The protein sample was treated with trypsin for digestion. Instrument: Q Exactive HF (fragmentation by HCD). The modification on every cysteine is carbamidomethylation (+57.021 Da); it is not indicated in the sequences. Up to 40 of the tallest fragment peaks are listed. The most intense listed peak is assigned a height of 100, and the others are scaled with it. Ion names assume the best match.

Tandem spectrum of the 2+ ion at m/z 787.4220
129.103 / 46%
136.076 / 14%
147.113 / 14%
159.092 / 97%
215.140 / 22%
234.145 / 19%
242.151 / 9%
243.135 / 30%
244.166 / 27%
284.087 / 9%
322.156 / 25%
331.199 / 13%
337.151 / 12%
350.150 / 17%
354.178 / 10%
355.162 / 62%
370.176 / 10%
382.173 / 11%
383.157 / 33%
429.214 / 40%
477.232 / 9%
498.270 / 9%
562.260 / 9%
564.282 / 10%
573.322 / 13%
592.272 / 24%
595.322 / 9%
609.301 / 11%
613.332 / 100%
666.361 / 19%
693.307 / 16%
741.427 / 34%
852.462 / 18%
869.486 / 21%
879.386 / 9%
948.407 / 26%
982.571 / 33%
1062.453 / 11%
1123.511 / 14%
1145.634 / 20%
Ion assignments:
| m/z | ion |
|---|---|
| 129.103 | y1-H2O+ |
| 136.076 | immonium Y |
| 147.113 | y1+ |
| 159.092 | immonium W |
| 215.140 | a2+ |
| 242.151 | internal LQ |
| 243.135 | b2+ |
| 244.166 | y2+ |
| 322.156 | internal WY-CO |
| 331.199 | y3+ |
| 350.150 | internal WY |
| 370.176 | internal PGQS |
| 429.214 | b3+ |
| 498.270 | y5-H2O+ |
| 573.322 | y10++ |
| 595.322 | y6-H2O+ |
| 613.332 | y6+ |
| 666.361 | y11++ |
| 741.427 | y7+ |
| 852.462 | y8-NH3+ |
| 869.486 | y8+ |
| 982.571 | y9+ |
| 1145.634 | y10+ |
Proposed peptide: LEWYLQKPGQSPK
Estimated confidence: 0.99
Modifications: none
Elemental formula: C74H112N18O20
Calculated monoisotopic mass: 1572.8300 Da
Precursor error: -0.4 ppm
Bond coverage: 9 of 12
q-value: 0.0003
Measured neutral mass: 1572.829 Da